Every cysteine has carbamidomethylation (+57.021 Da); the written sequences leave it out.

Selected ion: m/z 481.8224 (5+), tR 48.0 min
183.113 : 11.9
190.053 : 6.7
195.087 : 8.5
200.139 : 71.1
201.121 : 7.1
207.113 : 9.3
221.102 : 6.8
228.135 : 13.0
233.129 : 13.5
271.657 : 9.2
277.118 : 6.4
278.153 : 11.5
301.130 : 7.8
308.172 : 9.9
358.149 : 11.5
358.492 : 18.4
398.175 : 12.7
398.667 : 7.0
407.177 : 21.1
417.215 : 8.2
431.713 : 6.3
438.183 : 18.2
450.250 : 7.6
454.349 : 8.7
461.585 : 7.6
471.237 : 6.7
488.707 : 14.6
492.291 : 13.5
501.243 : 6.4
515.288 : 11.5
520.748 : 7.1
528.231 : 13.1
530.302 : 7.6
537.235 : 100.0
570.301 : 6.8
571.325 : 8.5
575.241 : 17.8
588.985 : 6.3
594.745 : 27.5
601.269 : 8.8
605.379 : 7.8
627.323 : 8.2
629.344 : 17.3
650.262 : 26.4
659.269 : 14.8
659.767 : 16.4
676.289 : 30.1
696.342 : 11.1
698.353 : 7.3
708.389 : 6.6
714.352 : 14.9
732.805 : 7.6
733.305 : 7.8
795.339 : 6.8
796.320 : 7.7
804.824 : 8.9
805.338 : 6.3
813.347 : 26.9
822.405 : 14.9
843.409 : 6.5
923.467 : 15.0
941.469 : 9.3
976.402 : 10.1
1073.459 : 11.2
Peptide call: NILGHYVGSFEDPYHTHCMK
ID confidence: very strong, 99%
Modifications: only the fixed ones; Molecular formula: C107H153N29O31S2; Matched intensity: 69%; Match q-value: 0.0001; Protein match: Nebulin (Neb, A0A571BF58); Protein's organism: Mus musculus; Precursor neutral mass: 2404.076 Da; Residues the ladder does not order: N1-I2, L3-Y6, G8-S9, M19-K20
Marked peaks: 537.235 y8 2+, 200.139 a2, 676.289 y5, 594.745 y9 2+, 813.347 y6, 650.262 y10-H2O 2+, 407.177 y6 2+, 358.492 y8 3+, 438.183 y3, 575.241 y4, 659.767 y10 2+ isotope, 923.467 b9-H2O, 659.269 y10 2+, 488.707 y7 2+, 528.231 y8-H2O 2+, 228.135 b2, 398.175 y6-H2O 2+, 278.153 y2, 358.149 internal GHY, 1073.459 y8, 976.402 y7, 308.172 internal LGH, 941.469 b9, 804.824 y13 2+, 195.087 internal GH, 301.130 internal HY, 733.305 y11 2+ isotope, 796.320 y6-NH3, 732.805 y11 2+, 698.353 b6, 398.667 y6-NH3 2+, 795.339 y6-H2O, 471.237 b9 2+, 277.118 internal FE

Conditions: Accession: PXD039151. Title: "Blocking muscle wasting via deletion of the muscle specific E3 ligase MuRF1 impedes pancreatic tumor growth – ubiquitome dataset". Sample organism: Mus musculus. Recorded for this sample: material: tibialis anterior muscle (pooled); extract: diGly (K-ε-GG) ubiquitin remnant peptide enrichment. Proteolytic enzyme: trypsin. Spectra were recorded on Orbitrap Fusion Lumos using HCD fragmentation.